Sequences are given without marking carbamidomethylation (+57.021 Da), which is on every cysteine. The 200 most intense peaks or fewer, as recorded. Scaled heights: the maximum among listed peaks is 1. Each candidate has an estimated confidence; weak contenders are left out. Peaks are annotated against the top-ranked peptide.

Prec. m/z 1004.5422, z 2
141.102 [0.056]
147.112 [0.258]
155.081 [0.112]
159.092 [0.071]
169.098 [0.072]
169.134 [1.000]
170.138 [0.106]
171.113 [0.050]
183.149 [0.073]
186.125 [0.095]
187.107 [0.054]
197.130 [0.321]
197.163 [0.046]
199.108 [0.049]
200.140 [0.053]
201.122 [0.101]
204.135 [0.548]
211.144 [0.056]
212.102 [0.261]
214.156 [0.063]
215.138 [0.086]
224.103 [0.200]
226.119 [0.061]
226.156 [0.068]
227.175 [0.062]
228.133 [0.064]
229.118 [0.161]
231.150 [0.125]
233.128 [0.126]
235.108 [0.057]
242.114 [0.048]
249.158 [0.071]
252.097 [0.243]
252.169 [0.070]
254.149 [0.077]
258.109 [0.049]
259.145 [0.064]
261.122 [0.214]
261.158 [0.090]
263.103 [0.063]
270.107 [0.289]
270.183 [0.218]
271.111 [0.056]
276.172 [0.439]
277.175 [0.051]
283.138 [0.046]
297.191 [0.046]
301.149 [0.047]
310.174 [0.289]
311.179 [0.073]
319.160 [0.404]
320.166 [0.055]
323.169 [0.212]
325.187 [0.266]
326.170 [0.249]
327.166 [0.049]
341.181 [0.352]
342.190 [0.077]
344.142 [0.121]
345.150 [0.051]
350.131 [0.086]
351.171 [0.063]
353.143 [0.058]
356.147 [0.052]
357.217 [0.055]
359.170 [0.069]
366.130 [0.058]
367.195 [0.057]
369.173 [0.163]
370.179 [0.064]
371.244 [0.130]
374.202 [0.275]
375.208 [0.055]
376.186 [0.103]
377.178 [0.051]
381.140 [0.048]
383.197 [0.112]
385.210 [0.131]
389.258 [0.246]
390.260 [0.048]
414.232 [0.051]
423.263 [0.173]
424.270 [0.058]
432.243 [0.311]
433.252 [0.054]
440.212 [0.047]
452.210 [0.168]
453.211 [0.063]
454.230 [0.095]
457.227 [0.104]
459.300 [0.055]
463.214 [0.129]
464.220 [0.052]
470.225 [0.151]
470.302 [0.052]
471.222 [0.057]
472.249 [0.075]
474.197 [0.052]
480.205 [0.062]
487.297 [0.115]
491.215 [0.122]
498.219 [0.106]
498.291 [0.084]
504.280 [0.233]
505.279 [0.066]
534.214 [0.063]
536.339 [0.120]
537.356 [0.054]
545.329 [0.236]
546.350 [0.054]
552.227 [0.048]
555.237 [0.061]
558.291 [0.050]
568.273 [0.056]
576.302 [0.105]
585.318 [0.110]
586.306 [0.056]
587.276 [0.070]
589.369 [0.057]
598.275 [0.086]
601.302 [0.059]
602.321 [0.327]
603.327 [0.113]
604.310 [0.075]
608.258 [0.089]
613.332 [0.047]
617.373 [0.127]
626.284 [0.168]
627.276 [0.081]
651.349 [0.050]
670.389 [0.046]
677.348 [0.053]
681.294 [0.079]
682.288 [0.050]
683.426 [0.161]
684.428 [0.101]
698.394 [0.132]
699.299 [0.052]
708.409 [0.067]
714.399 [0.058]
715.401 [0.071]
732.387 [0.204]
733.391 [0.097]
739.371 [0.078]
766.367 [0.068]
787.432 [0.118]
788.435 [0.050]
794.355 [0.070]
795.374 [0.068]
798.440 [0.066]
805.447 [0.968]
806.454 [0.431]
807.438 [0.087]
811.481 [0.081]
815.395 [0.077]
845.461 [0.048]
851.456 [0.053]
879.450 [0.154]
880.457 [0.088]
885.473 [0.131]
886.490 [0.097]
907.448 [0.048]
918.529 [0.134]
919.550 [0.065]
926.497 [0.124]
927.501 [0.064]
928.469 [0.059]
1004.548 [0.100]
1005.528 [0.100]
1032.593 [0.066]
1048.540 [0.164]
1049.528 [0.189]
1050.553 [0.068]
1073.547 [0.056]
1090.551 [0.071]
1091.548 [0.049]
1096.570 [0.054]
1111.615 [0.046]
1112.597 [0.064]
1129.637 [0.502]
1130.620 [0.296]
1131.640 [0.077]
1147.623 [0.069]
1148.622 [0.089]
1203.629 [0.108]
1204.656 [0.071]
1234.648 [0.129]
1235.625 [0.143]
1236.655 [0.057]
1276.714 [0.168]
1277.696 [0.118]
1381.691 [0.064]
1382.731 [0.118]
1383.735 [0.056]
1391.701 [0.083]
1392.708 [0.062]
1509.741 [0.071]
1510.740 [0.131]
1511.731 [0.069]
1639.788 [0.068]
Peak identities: 147.11: y1 | 186.13: y2-H2O | 187.11: y2-NH3 | 204.14: y2 | 259.15: b2-NH3 | 276.17: b2 | 277.18: b2 13C | 301.15: y3-H2O | 319.16: y3 | 320.17: y3 13C | 325.19: int. PNL | 344.14: int. DLD | 359.17: int. FPN | 371.24: b3-H2O | 376.19: int. LDF | 389.26: b3 | 390.26: b3 13C | 414.23: y4-H2O | 432.24: y4 | 457.23: int. LDLD | 474.20: int. DFPN | 491.22: int. DLDF | 504.28: b4 | 505.28: b4 13C | 545.33: y5 | 589.37: a5 | 602.32: b10++ | 617.37: b5 | 732.39: b6 | 733.39: b6 13C | 787.43: y7-H2O | 788.44: y7-H2O 13C | 805.45: y7 | 806.45: y7 13C | 845.46: b14++ | 879.45: b7 | 880.46: b7 13C | 918.53: y8 | 1004.55: prec++ | 1073.55: b9-NH3 | 1090.55: b9 | 1091.55: b9 13C | 1111.62: y10-H2O | 1112.60: y10-NH3 | 1129.64: y10 | 1203.63: b10 | 1276.71: y11 | 1391.70: y12 | 1392.71: y12 13C
Peptide: FKLDLDFPNLPYLLDGK, high
PTMs: none
Chemical formula: C97H146N20O26
Calculated monoisotopic mass: 2007.0717 Da
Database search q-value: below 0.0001
Species: Homo sapiens
Neutral mass: 2007.070 Da

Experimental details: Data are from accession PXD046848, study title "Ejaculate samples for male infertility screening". Sample organism: Homo sapiens. The proteins underwent trypsin digestion. Spectrometer: Q Exactive HF.